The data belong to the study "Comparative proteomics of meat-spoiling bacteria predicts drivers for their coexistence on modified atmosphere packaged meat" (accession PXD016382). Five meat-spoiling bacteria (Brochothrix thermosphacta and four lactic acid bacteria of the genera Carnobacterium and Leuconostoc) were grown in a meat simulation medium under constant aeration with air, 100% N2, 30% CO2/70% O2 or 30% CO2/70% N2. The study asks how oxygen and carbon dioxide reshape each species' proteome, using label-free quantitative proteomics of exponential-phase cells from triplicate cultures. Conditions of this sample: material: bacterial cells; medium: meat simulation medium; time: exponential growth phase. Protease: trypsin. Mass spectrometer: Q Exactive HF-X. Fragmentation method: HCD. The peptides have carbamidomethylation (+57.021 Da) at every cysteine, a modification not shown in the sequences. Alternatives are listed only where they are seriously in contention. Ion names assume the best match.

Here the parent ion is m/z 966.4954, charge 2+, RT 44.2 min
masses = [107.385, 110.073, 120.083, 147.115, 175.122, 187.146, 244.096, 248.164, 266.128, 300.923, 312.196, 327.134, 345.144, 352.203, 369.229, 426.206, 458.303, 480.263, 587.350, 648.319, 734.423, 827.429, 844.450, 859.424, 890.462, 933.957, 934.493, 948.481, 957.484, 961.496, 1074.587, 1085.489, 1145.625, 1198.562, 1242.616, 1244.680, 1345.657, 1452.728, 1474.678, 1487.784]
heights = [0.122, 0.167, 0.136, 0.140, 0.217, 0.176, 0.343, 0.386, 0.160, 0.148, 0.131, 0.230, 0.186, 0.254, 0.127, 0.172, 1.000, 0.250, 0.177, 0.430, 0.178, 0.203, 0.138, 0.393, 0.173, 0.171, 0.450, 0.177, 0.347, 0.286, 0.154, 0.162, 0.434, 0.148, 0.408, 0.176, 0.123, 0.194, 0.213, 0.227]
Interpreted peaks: 110.073: H immonium; 120.083: F immonium; 147.115: y1; 187.146: a2; 248.164: y2; 266.128: internal HQ; 312.196: internal PIT; 352.203: b3; 458.303: y4; 480.263: b4; 587.350: y5; 734.423: y6; 827.429: y15-CH4SO 2+; 859.424: y15 2+; 934.493: p-CH4SO 2+; 957.484: p-H2O 2+; 1085.489: b10; 1198.562: b11; 1345.657: b12; 1452.728: y13; 1474.678: b13
Candidate sequences:
#1 LTHQSM[+15.9949]DNAALFEPITK [confident]
Modifications: oxidation on M6
Molecular formula: C84H134N22O28S
Calculated mass: 1930.9459 Da
Stretches of unproven order: L1-T2, S5-A10, P14-I15